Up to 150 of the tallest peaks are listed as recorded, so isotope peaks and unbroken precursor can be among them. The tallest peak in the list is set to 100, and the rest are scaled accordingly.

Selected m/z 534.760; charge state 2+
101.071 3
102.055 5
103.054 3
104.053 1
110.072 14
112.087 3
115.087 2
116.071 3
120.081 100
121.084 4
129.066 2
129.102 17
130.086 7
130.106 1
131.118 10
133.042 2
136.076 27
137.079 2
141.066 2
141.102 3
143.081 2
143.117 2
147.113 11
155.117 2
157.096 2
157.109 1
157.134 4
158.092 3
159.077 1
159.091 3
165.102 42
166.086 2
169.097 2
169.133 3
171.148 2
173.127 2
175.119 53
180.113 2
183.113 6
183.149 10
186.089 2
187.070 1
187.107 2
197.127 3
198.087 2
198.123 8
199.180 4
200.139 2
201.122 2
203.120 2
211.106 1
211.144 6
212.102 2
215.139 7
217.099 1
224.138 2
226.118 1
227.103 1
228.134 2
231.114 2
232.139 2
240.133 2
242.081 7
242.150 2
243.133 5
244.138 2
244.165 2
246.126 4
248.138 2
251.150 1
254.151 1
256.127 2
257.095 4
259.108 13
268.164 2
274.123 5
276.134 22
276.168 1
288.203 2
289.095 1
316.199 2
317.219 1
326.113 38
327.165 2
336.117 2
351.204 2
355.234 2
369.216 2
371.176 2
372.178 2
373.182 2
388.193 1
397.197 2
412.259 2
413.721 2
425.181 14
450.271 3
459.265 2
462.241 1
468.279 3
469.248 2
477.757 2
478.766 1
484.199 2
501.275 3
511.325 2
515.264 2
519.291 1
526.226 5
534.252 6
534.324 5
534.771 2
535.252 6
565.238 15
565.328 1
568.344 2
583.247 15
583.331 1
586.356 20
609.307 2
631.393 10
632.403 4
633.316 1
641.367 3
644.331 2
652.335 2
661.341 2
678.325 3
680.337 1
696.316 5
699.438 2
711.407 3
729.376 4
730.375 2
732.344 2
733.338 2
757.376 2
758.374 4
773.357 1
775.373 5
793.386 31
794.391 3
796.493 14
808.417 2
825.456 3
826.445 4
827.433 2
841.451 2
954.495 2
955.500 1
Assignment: FQPLGTVC(+47.98)R - 0.90
Molecular formula: C45H73N13O15S
Monoisotopic mass: 1067.5070 Da
Explained intensity: 47%
Source protein: Disintegrin and metalloproteinase domain-containing protein 22 (Adam22, Q9R1V6)
Location: 494-502
Taxon: Mus musculus
Fragment matches: 101.071 immonium Q | 112.087 immonium R-NH3 | 120.081 immonium F | 121.084 immonium F isotope | 141.066 internal-GT-H2O | 157.109 y1-H2O | 158.092 y1-NH3 | 159.077 internal-GT | 173.127 internal-TV-CO | 175.119 y1 | 183.113 internal-TV-H2O | 183.149 internal-PL-CO | 198.123 internal-QP-CO | 201.122 internal-TV | 211.144 internal-PL | 226.118 internal-QP | 248.138 a2 | 259.108 b2-NH3 | 268.164 internal-PLG | 276.134 b2 | 326.113 y2 | 388.193 y7-H2O++ | 397.197 y7++ | 425.181 y3 | 468.279 internal-PLGTV | 469.248 b4-NH3 | 526.226 y4 | 565.238 y5-H2O | 583.247 y5 | 678.325 y6-H2O | 775.373 y7-H2O | 793.386 y7 | 794.391 y7 isotope

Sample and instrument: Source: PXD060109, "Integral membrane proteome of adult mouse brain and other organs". Sample from Mus musculus. Conditions of this sample: genotype: wild type; material: forebrain; extract: integral membrane fraction (carbonate-extracted); time: adult. The digesting enzyme was trypsin.